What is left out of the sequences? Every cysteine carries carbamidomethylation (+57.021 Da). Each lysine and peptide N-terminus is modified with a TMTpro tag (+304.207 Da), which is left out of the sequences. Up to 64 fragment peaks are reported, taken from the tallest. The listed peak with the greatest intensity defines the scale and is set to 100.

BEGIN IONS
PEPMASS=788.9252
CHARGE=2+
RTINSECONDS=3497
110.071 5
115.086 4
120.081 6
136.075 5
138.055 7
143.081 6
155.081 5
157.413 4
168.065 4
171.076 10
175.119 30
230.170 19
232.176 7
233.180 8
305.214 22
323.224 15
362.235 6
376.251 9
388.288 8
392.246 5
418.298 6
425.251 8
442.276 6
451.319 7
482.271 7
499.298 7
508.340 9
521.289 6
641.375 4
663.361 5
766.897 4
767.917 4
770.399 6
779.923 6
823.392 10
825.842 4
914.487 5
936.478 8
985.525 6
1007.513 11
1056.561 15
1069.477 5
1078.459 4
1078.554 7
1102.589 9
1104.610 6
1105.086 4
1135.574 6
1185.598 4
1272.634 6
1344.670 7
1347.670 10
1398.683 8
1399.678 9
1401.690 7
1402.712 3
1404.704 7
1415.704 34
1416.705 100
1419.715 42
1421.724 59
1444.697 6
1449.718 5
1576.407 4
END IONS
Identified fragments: y1 +R = 175.119, y4 +PGI = 442.276, y5 +G = 499.298, y7 +AA = 641.375, y9 +CL = 914.487, y10 +A = 985.525, y11 +A = 1056.561, y12 +E = 1185.598, b1 +S = 392.246, b2 +E = 521.289, b4 +AA = 663.361, b5 +C = 823.392, b6 +L = 936.478, b7 +A = 1007.513, b8 +A = 1078.554, b9 +G = 1135.574, y4-NH3 = 425.251, y5-NH3 = 482.271, p-H2O++ = 779.923, intact tag = 305.214
Candidate: SEAACLAAGPGIR
Conf.: confident, 99%
Modified residues: only the fixed ones | Monoisotopic mass: 1575.8364 Da | Intensity explained: 26% | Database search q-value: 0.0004 | Protein's organism: Homo sapiens | Observed mass: 1575.836 Da

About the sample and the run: The sample under study is from Homo sapiens. Peptides were generated by digestion with trypsin. Instrument: Orbitrap Exploris 480 (fragmentation by HCD).